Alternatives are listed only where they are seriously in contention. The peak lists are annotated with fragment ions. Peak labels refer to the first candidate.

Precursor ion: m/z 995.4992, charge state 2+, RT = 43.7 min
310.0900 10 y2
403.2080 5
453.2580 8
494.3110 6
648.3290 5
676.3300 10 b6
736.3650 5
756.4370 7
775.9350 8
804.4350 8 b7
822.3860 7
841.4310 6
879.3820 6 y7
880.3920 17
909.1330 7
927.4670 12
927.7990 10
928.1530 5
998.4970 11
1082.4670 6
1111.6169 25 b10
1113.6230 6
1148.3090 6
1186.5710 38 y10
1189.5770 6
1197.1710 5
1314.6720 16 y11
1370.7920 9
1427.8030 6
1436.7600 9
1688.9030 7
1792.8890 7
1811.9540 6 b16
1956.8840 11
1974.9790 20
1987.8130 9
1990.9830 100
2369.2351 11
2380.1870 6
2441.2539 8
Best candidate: LDGNYLKPPIPLDLMMC(cam)
Est. probability: 90%
Chemical formula: C89H144N20O25S3
Precursor mass error: +3.3 ppm
Cleavages seen: 5 of 16
Observed mass: 1988.984 Da
Residues whose order the peaks leave open: L1-L6, P8-I10, P11-M15

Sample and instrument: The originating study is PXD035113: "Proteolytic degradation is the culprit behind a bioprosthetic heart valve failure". The sample under study is from Homo sapiens. The study asks which factors drive structural valve deterioration of bioprosthetic heart valves fixed with ethylene glycol diglycidyl ether (EGDE) instead of glutaraldehyde. Proteomes of EGDE-treated bioprosthetic valves explanted because of structural valve deterioration were compared with native aortic valves excised for calcific aortic valve disease. Digested with trypsin. Instrument of acquisition: maXis.